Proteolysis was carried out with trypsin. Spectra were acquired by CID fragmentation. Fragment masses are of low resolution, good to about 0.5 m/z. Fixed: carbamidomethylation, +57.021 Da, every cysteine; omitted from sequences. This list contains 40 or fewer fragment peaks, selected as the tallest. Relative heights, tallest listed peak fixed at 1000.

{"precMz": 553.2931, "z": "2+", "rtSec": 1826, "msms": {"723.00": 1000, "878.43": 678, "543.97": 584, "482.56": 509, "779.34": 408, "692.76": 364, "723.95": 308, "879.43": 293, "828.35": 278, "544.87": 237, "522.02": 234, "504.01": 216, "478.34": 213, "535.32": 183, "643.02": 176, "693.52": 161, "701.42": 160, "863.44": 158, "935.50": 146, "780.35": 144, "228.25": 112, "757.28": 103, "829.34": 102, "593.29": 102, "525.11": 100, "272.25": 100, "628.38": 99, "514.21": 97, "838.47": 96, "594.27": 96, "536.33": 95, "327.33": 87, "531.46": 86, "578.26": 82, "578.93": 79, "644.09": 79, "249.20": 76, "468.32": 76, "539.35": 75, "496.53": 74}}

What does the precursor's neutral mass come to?
In daltons, 1104.572, from (m/z − 1.00728) × 2.

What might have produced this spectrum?
VKVWDMATR, 98%

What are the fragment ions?
m/z 228.25: b2+
m/z 327.33: b3+
m/z 478.34: y4+
m/z 504.01: y8++
m/z 543.97: p-H2O++
m/z 593.29: y5+
m/z 628.38: b5+
m/z 779.34: y6+
m/z 780.35: y6+ iso1
m/z 878.43: y7+
m/z 879.43: y7+ iso1

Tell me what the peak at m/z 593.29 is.
m/z 593.29 is labelled y5+, which refers to the last 5 residues (DMATR), charge 1+.

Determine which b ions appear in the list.
b2, b3 and b5.